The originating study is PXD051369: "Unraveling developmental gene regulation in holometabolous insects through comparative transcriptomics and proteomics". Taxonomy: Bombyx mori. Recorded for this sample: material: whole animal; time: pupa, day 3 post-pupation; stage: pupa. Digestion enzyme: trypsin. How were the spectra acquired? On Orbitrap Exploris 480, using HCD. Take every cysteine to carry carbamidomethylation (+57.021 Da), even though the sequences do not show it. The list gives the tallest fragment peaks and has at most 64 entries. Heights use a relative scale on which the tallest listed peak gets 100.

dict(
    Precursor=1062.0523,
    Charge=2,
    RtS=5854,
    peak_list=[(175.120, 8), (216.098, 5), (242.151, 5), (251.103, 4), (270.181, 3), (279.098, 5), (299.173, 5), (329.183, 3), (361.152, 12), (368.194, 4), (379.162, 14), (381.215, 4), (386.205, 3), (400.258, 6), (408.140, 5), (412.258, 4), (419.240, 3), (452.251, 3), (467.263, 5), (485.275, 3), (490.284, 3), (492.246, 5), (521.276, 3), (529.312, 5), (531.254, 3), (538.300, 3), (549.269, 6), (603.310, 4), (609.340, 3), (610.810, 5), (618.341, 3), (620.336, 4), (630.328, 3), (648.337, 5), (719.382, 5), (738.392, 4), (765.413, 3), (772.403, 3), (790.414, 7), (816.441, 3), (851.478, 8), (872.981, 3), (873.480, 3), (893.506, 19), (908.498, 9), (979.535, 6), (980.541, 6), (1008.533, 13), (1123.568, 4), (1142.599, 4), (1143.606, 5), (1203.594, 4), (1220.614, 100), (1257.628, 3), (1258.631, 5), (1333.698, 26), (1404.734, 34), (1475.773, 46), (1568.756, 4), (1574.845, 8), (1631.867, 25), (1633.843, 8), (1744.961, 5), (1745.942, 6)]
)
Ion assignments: [(175.120, "y1+"), (419.240, "y3+"), (490.284, "y4+"), (618.341, "y5+"), (765.413, "y6+"), (893.506, "y7+"), (1008.533, "y8+"), (1123.568, "y9+"), (1220.614, "y10+"), (610.810, "y10++"), (1333.698, "y11+"), (1404.734, "y12+"), (1475.773, "y13+"), (738.392, "y13++"), (1574.845, "y14+"), (1631.867, "y15+"), (816.441, "y15++"), (1744.961, "y16+"), (872.981, "y16++"), (251.103, "b2+"), (379.162, "b3+"), (492.246, "b4+"), (549.269, "b5+"), (648.337, "b6+"), (719.382, "b7+"), (790.414, "b8+"), (1633.843, "b15+"), (1203.594, "y10-NH3+"), (361.152, "b3-H2O+"), (531.254, "b5-H2O+"), (630.328, "b6-H2O+"), (772.403, "b8-H2O+"), (521.276, "a5+"), (216.098, "int. SQ"), (242.151, "int. QL"), (270.181, "int. LGV"), (299.173, "int. QLG"), (329.183, "int. SQL"), (386.205, "int. SQLG"), (873.480, "y16++ isotope")]
Leading candidate: YSQLGVAALPDDKFQALMR (confidence 99%)
PTMs: none
Error: +0.9 ppm
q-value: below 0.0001
Taxon: Bombyx mori
Residues the ladder does not order: Y1-S2, L17-M18
Probable co-eluting peptide: YDEFYFDYAGPPQPSAVR, 2+, precursor 1061.48. Ions: b2+ 279.098, b3+ 408.140, y5+ 529.312, y8+ 851.478, y9+ 908.498, y10+ 979.535, y11+ 1142.599, y12+ 1257.628